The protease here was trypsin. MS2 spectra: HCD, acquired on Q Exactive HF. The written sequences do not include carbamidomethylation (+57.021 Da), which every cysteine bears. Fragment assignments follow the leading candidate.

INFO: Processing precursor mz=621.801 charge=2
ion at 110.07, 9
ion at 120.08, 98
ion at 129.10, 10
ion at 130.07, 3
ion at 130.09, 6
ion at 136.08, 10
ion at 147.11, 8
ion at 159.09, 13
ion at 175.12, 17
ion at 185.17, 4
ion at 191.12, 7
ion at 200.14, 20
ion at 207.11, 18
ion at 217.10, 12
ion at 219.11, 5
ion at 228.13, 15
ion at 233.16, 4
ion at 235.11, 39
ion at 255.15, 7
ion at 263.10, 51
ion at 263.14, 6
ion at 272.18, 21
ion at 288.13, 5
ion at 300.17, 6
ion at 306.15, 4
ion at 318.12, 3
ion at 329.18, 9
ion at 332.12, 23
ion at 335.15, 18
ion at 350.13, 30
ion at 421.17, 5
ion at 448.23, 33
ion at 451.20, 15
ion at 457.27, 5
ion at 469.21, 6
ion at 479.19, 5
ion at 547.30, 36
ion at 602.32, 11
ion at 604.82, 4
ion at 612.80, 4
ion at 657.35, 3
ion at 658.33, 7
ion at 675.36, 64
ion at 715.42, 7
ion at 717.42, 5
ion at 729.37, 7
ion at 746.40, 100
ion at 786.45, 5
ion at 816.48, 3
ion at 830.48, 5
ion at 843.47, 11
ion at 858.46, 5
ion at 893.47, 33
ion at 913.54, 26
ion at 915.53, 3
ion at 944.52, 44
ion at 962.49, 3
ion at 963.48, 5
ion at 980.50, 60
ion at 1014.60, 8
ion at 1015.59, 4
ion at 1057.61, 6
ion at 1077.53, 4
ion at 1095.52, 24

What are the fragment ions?
y1 at 175.12; y2 at 335.15; y3 at 448.23; y4 at 547.30; y5 at 675.36; y6 at 746.40; y7 at 893.47; y8 at 980.50; y9 at 1095.52; b2 at 263.10; b3 at 350.13; y2-17 at 318.12; y5-17 at 658.33; y6-17 at 729.37; y8-18 at 962.49; y8-17 at 963.48; b3-18 at 332.12; b4-18 at 479.19; a2 at 235.11; precursor-18^2 at 612.80; FA-28 internal at 191.12; QV-28 internal at 200.14; FA internal at 219.11; QV internal at 228.13; SFA-18 internal at 288.13; SFA internal at 306.15; DSFA internal at 421.17; immonium F at 120.08

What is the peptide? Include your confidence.
FDSFAQVLCR
Reliability: very high, 99%
Other candidates: none close
Another precursor seems to contribute: WLTGALGEQLR [z=2] - b2 at 300.17; y5 at 602.32; y7 at 786.45; y8 at 843.47; y9 at 944.52